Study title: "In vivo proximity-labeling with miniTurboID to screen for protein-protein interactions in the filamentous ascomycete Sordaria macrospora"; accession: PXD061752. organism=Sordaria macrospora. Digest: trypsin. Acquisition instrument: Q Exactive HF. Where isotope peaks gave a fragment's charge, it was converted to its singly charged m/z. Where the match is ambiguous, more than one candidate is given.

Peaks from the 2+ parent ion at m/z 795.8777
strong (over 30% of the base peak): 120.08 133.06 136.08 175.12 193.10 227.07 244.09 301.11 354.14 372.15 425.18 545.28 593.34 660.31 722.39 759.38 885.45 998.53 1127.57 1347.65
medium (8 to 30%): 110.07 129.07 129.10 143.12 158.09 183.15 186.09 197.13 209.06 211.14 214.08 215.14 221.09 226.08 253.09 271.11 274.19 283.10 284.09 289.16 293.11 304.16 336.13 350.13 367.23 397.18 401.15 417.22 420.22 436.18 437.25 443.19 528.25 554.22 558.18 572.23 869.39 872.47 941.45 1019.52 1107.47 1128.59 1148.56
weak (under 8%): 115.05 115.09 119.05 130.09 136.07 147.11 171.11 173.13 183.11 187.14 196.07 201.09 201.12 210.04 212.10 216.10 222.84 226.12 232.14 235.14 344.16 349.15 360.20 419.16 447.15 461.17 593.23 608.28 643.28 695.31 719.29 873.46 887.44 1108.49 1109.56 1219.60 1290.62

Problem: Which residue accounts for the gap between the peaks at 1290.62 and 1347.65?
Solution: Taking the difference yields 57.03, in agreement with glycine (G), residue mass 57.02.

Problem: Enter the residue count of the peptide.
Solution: A total of 13 residues.

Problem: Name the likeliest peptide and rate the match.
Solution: DQGYEIYEGVYVR
How sure: 99%

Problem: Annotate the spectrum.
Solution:
136.08  immonium Y
158.09  y1-NH3+
175.12  y1+
186.09  QG internal
193.10  GY-CO internal
216.10  a2+
221.09  GY internal
226.08  b2-H2O+
227.07  b2-NH3+
244.09  b2+
274.19  y2+
283.10  b3-H2O+
284.09  b3-NH3+
293.11  YE internal
301.11  b3+
349.15  QGY internal
350.13  GYE internal
420.22  y3-NH3+
437.25  y3+
447.15  b4-NH3+
593.23  b5+
593.34  y5+
722.39  y6+
885.45  y7+
998.53  y8+
1109.56  y9-H2O+
1127.57  y9+
1290.62  y10+
1347.65  y11+

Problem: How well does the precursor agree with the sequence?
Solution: Calculated m/z 795.8754 implies an error of +2.9 ppm.

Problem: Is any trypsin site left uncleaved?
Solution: Zero missed sites.

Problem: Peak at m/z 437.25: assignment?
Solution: m/z 437.25 represents y3+, namely the last 3 residues (YVR), charge 1+.

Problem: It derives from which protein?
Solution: 1,3-beta-glucan synthase (SMACR_05918, A0A8S9A113), residues 414 to 426.